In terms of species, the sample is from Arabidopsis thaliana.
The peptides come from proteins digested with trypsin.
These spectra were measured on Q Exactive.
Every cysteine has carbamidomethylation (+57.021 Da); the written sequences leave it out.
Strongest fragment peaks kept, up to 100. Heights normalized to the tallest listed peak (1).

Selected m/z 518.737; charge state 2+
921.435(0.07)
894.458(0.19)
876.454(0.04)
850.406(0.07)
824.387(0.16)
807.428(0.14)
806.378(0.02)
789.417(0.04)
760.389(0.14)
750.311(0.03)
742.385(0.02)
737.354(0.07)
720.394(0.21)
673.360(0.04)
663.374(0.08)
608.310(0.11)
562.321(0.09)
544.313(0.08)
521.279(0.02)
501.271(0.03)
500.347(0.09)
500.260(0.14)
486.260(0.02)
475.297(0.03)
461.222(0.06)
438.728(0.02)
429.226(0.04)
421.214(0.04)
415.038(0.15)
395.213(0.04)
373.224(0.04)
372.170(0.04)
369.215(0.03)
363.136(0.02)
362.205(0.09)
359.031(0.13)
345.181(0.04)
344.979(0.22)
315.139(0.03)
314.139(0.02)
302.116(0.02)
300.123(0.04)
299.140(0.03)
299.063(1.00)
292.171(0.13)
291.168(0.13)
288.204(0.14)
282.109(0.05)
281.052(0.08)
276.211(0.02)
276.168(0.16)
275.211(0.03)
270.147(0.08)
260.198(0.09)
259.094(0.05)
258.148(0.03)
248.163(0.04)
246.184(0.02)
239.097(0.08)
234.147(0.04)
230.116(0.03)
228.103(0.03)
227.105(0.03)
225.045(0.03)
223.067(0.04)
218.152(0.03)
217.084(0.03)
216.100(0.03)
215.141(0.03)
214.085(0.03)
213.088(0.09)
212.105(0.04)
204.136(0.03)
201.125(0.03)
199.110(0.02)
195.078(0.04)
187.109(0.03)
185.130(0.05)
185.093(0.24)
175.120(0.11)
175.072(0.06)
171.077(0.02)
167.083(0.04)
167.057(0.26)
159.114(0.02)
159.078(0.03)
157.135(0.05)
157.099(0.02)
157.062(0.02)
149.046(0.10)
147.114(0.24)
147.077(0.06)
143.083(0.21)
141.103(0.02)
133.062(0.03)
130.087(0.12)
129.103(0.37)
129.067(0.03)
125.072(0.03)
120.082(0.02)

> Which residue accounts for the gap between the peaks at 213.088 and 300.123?
Here the gap is 87.035, a match for serine (S) with its residue mass of 87.032.

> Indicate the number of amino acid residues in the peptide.
9 residues.

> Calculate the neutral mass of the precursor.
1035.459 Da. Working: subtract the proton mass 1.00728 from the m/z, then multiply by 2.

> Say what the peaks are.
129.103 -> y1-H2O, 147.114 -> y1, 185.093 -> a2, 824.387 -> y7, 760.389 -> y7-CH4SO, 130.087 -> y1-NH3, 608.310 -> y5, 213.088 -> b2, 544.313 -> y5-CH4SO, 737.354 -> y6, 921.435 -> y8, 461.222 -> y8²⁺, 282.109 -> b3-H2O, 195.078 -> b2-H2O, 673.360 -> y6-CH4SO, 429.226 -> y8-CH4SO²⁺, 300.123 -> b3, 246.184 -> y2, 521.279 -> y4, 806.378 -> y7-H2O

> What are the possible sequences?
- DPSESM[+15.9949]QVK (confidence 99%)

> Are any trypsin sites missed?
There are none.

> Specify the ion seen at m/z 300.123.
The m/z 300.123 peak is b3, meaning the first 3 residues (DPS), charge 1+.

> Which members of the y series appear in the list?
y1, y2, y4, y5, y6, y7 and y8.

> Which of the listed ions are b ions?
b2 and b3.